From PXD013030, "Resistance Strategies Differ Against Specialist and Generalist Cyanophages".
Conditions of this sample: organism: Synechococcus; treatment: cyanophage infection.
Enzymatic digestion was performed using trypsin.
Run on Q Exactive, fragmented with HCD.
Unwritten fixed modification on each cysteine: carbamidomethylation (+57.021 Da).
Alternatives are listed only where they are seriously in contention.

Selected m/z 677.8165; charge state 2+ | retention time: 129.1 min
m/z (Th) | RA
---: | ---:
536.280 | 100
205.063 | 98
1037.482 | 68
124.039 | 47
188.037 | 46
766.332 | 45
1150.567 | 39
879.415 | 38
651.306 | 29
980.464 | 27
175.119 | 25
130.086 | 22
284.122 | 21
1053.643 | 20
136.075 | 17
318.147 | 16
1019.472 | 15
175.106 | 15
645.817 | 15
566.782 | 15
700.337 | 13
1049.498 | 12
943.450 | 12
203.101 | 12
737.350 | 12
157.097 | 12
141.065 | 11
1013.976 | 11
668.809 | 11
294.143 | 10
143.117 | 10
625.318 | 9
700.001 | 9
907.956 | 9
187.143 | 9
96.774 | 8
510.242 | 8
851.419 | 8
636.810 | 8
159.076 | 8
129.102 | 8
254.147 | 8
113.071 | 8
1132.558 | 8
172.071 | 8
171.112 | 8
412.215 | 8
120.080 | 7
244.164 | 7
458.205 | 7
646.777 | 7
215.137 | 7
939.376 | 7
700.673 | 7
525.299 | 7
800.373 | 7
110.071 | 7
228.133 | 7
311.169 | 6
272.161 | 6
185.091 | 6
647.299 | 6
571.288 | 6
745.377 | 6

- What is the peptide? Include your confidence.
  GM(ox)LASLDDPYTR, 0.99

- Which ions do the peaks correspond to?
  Imm-Y 136.075
b2-64 141.065
internal AS 159.076
y1 175.119
b2 205.063
b3-64 254.147
internal LAS 272.161
b3 318.147
b5-64 412.215
b5-18 458.205
y9-18^2 510.242
b6-64 525.299
y4 536.280
y10-18^2 566.782
b6-18 571.288
parent-64^2 645.817
y5 651.306
parent-18^2 668.809
y6 766.332
y7 879.415
y9-18 1019.472
y9 1037.482
y10-18 1132.558
y10 1150.567

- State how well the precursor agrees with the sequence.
  m/z (calc) = 677.8190; error = -3.7 ppm.

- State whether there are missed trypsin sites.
  Zero.

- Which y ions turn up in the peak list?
  y1, y4, y5, y6, y7, y9 and y10.